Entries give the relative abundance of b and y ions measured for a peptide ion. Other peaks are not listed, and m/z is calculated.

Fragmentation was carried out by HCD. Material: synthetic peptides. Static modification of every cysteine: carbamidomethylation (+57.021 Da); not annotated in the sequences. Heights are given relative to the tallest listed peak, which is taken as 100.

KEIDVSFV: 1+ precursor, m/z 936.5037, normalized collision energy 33
258.145 51 = b2
265.155 15 = y2
371.229 80 = b3
486.256 100 = b4
585.324 83 = b5
672.356 37 = b6
819.425 35 = b7

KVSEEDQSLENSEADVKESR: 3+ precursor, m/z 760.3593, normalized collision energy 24
175.119 8 = y1
228.171 32 = b2
260.148 4 = y4²⁺
262.151 73 = y2
309.682 49 = y5²⁺
315.203 8 = b3
367.196 13 = y6²⁺
391.194 29 = y3
402.714 38 = y7²⁺
408.690 3 = b7²⁺
444.245 9 = b4
452.206 8 = b8²⁺
467.235 14 = y8²⁺
508.748 4 = b9²⁺
510.751 25 = y9²⁺
519.289 39 = y4
567.773 44 = y10²⁺
573.288 22 = b5
618.357 29 = y5
630.291 11 = b11²⁺
632.294 30 = y11²⁺
673.807 29 = b12²⁺
688.315 27 = b6
688.836 16 = y12²⁺
732.352 22 = y13²⁺
733.384 41 = y6
738.328 11 = b13²⁺
773.847 5 = b14²⁺
796.382 37 = y14²⁺
804.421 65 = y7
816.373 16 = b7
831.360 11 = b15²⁺
853.895 22 = y15²⁺
880.895 3 = b16²⁺
903.405 28 = b8
918.416 22 = y16²⁺
933.464 25 = y8
982.938 11 = y17²⁺
1009.463 25 = b18²⁺
1016.490 24 = b9
1020.496 23 = y9
1026.454 100 = y18²⁺
1075.988 37 = y19²⁺
1134.539 20 = y10
1145.532 22 = b10
1259.575 5 = b11
1263.581 10 = y11

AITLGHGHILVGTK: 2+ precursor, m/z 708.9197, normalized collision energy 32
147.113 51 = y1
185.128 50 = b2
248.160 31 = y2
286.176 67 = b3
305.182 92 = y3
394.214 10 = b8²⁺
404.250 43 = y4
450.756 18 = b9²⁺
481.283 38 = y9²⁺
507.298 23 = b10²⁺
509.793 49 = y10²⁺
517.334 34 = y5
556.832 7 = b11²⁺
566.335 39 = y11²⁺
593.341 15 = b6
616.859 100 = y12²⁺
630.419 14 = y6
650.362 19 = b7
673.401 10 = y13²⁺
767.477 28 = y7
787.421 44 = b8
824.499 68 = y8
900.505 33 = b9
961.558 44 = y9
1013.589 38 = b10
1018.579 90 = y10
1112.657 31 = b11
1131.663 21 = y11
1169.679 13 = b12
1232.711 27 = y12

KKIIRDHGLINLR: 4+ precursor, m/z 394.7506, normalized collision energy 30
129.102 11 = b2²⁺
175.119 14 = y1
258.169 5 = y4²⁺
288.203 17 = y2
297.856 2 = b7³⁺
316.863 9 = b8³⁺
354.557 3 = b9³⁺
402.246 100 = y3
430.266 1 = b11³⁺
440.602 4 = y11³⁺
446.280 7 = b7²⁺
474.791 57 = b8²⁺
483.300 12 = y12³⁺
515.330 57 = y4
531.333 53 = b9²⁺
587.875 2 = b10²⁺
603.857 5 = y10²⁺
628.414 4 = y5
644.896 1 = b11²⁺
660.399 6 = y11²⁺
685.436 3 = y6

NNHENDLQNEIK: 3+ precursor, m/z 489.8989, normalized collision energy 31
147.113 34 = y1
260.197 31 = y2
362.636 19 = b6²⁺
366.152 8 = b3
495.195 10 = b4
503.282 35 = y4
609.238 11 = b5
631.341 68 = y5
724.265 100 = b6
744.425 15 = y6
837.349 10 = b7

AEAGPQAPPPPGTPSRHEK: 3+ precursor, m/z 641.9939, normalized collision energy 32
201.087 11 = b2
272.124 3 = b3
329.146 3 = b4
377.204 2 = y6²⁺
504.765 5 = y9²⁺
553.291 28 = y10²⁺
601.817 32 = y11²⁺
625.294 9 = b7
650.344 100 = y12²⁺
685.862 11 = y13²⁺
722.347 2 = b8
753.400 6 = y6
798.418 6 = y15²⁺
826.929 4 = y16²⁺
854.448 1 = y7
862.447 3 = y17²⁺
911.469 2 = y8
1008.522 10 = y9
1105.575 11 = y10
1202.628 6 = y11
1299.680 5 = y12